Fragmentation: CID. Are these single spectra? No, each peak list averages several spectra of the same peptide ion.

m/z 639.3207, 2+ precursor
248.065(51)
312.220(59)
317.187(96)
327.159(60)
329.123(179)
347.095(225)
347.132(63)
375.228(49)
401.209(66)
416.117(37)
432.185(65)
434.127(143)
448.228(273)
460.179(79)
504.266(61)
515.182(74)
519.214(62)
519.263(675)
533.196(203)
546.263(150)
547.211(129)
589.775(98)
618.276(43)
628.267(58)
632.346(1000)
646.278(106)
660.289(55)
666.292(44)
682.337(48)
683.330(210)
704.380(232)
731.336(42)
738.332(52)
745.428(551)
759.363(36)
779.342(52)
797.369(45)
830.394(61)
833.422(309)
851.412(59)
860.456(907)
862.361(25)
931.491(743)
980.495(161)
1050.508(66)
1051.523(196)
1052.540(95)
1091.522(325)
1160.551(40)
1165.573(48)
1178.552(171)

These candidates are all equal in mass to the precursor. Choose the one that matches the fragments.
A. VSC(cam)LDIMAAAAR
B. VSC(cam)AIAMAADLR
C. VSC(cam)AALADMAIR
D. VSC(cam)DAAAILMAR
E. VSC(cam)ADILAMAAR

Pick E, VSC(cam)ADILAMAAR. Number of matched b and y ions: 7 for A, 7 for B, 7 for C, 8 for D and 16 for E.

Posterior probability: 0.99
Assigned peaks: 248.07 internal SC(cam); 317.19 y3; 329.12 b3-H2O; 347.10 internal C(cam)AD; 347.13 b3; 434.13 internal SC(cam)AD; 448.23 y4; 460.18 internal C(cam)ADI; 515.18 b5-H2O; 519.26 y5; 533.20 b5; 546.26 y10^2+; 589.78 y11^2+; 618.28 a6; 628.27 b6-H2O; 632.35 y6; 646.28 b6; 745.43 y7; 759.36 b7; 830.39 b8; 860.46 y8; 931.49 y9; 1091.52 y10; 1160.55 y11-H2O; 1178.55 y11